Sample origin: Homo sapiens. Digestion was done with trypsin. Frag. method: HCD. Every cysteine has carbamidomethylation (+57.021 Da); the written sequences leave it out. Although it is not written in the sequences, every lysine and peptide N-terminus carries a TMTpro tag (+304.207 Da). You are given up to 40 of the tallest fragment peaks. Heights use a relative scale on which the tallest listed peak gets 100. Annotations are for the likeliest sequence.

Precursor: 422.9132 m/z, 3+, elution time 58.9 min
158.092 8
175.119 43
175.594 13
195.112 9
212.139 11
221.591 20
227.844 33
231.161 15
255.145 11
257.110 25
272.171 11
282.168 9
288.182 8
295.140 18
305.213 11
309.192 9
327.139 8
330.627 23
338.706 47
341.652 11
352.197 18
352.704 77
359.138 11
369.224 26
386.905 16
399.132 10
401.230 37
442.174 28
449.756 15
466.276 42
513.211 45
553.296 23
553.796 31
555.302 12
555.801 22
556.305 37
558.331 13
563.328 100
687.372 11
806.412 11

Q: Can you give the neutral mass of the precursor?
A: The calculation (m/z − 1.00728) × 3 returns 1265.718 Da.

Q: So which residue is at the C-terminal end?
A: R, arginine.

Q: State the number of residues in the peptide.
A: Number of residues: 8.

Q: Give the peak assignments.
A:
175.119 → y1
272.171 → y2
369.224 → y3
466.276 → y4
563.328 → y5
282.168 → y5 2+
806.412 → y7
231.161 → b1 2+
288.182 → b2 2+
352.704 → b3 2+
401.230 → b4 2+
449.756 → b5 2+
158.092 → y1-NH3
255.145 → y2-NH3
352.197 → y3-NH3
558.331 → b2-NH3
687.372 → b3-NH3
195.112 → PP internal
305.213 → whole tag

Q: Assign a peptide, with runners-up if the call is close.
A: RNEPPPPR
Confidence in the match: near certain
Not ruled out: nothing close

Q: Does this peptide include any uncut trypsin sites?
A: 1 skipped, after R1.